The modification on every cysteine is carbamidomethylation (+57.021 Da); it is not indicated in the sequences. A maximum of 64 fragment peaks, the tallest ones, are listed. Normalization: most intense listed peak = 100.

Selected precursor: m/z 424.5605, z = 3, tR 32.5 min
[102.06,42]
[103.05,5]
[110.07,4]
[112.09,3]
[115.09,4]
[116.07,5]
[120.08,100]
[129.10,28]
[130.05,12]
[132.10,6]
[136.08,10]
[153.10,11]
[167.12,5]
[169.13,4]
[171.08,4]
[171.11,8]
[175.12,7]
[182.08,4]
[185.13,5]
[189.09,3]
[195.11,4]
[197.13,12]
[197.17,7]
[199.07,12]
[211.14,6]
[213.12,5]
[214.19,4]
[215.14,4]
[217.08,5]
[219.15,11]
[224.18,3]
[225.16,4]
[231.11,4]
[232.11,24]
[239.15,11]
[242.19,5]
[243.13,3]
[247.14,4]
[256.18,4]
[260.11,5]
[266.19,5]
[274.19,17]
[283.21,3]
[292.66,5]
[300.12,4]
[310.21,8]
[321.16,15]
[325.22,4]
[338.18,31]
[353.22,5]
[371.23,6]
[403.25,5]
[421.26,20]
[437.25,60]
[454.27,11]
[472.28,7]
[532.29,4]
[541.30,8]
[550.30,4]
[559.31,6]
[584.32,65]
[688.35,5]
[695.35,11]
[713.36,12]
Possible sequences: {"KIETSEFVRY": "very high"}
Mods: none | Theoretical neutral mass: 1270.6558 Da | Error: +3.1 ppm | Neutral mass: 1270.660 Da | Specificity: one end was not made by the enzyme
Ions assigned:
| m/z | ion |
|---|---|
| 102.06 | E immonium |
| 112.09 | R-NH3 immonium |
| 120.08 | F immonium |
| 136.08 | Y immonium |
| 171.08 | int(TS-H2O) |
| 182.08 | y1 |
| 189.09 | int(TS) |
| 199.07 | int(SE-H2O) |
| 214.19 | a2 |
| 215.14 | int(IE-CO) |
| 217.08 | int(SE) |
| 219.15 | int(FV-CO) |
| 224.18 | b2-H2O |
| 225.16 | b2-NH3 |
| 242.19 | b2 |
| 243.13 | int(IE) |
| 247.14 | int(FV) |
| 256.18 | int(VR) |
| 292.66 | y4++ |
| 321.16 | y2-NH3 |
| 338.18 | y2 |
| 353.22 | b3-H2O |
| 371.23 | b3 |
| 403.25 | int(FVR) |
| 437.25 | y3 |
| 454.27 | b4-H2O |
| 472.28 | b4 |
| 532.29 | int(EFVR) |
| 541.30 | b5-H2O |
| 559.31 | b5 |
| 584.32 | y4 |
| 688.35 | b6 |
| 695.35 | y5-H2O |
| 713.36 | y5 |

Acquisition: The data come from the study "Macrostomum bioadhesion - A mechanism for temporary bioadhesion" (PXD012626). Taxon: Macrostomum lignano. Sample conditions: strain: DV1; material: tail tissue; extract: deglycosylated. The protease here was Lys-N. The peptide ions were fragmented by HCD; the mass spectrometer was Q Exactive.